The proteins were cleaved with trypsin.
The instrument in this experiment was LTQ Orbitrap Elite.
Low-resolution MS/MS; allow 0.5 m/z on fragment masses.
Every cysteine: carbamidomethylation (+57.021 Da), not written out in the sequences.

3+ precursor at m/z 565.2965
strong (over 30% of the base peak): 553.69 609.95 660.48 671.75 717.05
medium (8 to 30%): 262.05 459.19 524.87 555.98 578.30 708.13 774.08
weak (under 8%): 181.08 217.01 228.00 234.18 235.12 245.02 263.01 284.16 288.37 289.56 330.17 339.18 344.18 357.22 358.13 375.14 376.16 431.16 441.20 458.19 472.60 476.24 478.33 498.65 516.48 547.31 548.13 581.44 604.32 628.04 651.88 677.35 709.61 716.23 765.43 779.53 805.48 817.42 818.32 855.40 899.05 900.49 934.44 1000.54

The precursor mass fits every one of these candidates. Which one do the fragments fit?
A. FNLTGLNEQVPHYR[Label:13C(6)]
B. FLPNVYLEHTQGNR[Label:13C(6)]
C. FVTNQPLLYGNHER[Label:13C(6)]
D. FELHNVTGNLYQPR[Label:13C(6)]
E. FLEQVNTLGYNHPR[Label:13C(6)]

Option: A; peptide: FNLTGLNEQVPHYR[Label:13C(6)].

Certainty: 0.99
Labelled peaks: y2 (344.18) | y4 (578.30) | y5 (677.35) | y7 (934.44) | y8++ (524.87) | y9++ (581.44) | y10++ (609.95) | y11++ (660.48) | y12++ (717.05) | y13++ (774.08) | b2 (262.05) | b3 (375.14) | b4 (476.24) | y12-H2O++ (708.13) | b2-NH3 (245.02) | b3-NH3 (358.13) | b4-H2O (458.19) | b3 isotope (376.16)